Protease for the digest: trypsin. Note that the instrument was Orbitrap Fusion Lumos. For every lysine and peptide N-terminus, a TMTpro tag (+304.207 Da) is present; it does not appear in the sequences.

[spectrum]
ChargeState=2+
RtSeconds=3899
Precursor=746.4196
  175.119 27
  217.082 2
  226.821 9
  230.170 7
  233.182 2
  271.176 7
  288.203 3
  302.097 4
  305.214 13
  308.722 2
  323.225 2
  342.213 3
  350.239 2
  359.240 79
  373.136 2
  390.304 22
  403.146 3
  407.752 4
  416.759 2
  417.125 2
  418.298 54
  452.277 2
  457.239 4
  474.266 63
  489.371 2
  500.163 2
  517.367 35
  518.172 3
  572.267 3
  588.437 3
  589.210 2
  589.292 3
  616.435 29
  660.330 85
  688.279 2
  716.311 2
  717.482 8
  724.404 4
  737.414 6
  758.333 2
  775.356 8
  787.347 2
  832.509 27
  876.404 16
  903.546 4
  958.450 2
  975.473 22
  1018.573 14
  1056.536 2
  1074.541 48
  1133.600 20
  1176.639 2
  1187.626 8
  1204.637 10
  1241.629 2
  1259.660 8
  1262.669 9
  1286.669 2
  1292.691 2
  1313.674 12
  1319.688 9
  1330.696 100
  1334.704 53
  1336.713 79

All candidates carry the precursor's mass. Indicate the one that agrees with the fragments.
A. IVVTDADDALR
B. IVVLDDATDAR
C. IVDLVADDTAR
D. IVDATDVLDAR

It's A: IVVTDADDALR.

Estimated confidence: 0.99
Explained peaks: 660.330 y6+, 359.240 y3+, 474.266 y4+, 418.298 b1+, 1074.541 y10+, 517.367 b2+, 616.435 b3+, 832.509 b5+, 175.119 y1+, 975.473 y9+, 390.304 a1+, 1133.600 b8+, 876.404 y8+, 1018.573 b7+, 305.214 whole tag, 1204.637 b9+, 717.482 b4+, 775.356 y7+, 271.176 y2-NH3+, 737.414 p-H2O++, 903.546 b6+, 457.239 y4-NH3+, 302.097 int DAD, 288.203 y2+, 342.213 y3-NH3+, 588.437 a3+, 572.267 y5-NH3+, 589.292 y5+, 403.146 int TDAD, 373.136 int ADDA, 758.333 y7-NH3+, 489.371 a2+, 417.125 int DADD, 217.082 int TD, 1176.639 a9+, 1056.536 y10-H2O+, 958.450 y9-NH3+